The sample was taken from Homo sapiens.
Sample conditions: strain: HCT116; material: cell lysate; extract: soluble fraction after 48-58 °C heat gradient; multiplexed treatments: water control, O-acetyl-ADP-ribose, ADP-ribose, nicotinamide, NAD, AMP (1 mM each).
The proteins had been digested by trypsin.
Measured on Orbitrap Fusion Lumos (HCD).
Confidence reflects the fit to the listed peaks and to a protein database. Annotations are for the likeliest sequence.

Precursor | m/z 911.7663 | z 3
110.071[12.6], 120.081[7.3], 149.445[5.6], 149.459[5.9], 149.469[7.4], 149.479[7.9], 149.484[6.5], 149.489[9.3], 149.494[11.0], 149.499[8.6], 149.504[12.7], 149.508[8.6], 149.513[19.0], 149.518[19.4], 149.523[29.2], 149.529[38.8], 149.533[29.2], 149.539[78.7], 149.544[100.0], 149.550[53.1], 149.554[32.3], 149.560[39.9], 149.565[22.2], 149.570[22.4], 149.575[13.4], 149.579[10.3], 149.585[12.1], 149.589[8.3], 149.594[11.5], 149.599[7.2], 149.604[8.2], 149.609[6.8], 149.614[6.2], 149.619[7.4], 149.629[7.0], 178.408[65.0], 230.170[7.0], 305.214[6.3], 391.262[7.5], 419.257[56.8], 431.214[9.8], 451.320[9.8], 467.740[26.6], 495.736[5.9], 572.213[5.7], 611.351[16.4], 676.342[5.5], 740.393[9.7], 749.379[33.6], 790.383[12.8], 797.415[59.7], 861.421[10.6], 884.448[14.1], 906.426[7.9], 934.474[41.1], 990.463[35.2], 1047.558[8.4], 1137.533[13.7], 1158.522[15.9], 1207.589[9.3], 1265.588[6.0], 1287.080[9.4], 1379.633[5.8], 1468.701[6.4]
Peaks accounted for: 451.320 is y1 +K[TMTpro] | 611.351 is y2 +C[Carbamidomethyl] | 740.393 is y3 +E | 797.415 is y4 +G | 934.474 is y5 +H | 467.740 is y5^2+ | 1047.558 is y6 +I | 1207.589 is y7 +C[Carbamidomethyl] | 1468.701 is y9 +NF | 419.257 is b1 +[TMTpro]-N | 676.342 is b3 +PC[Carbamidomethyl] | 790.383 is b4 +N | 861.421 is b5 +A | 990.463 is b6 +E | 1137.533 is b7 +F | 1265.588 is b8 +Q | 1379.633 is b9 +N | 391.262 is a1 | 572.213 is int(PC[Carbamidomethyl]NAE) | 110.071 is imm(H) | 120.081 is imm(F) | 305.214 is whole tag
Shortlist:
#1 [TMTpro]-NPC[Carbamidomethyl]NAEFQNFC[Carbamidomethyl]IHGEC[Carbamidomethyl]K[TMTpro] - 99%
Mods: a TMTpro tag on the N-terminus, carbamidomethylation on C3, carbamidomethylation on C11, carbamidomethylation on C16 and a TMTpro tag on K17 | Molecular formula: C104[13C]14H179N29[15N]4O35S3 | Calculated monoisotopic mass: 2732.2755 Da | Mass error: +0.6 ppm | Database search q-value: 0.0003 | From protein: Amphiregulin (AREG, P15514) | Measured neutral mass: 2732.277 Da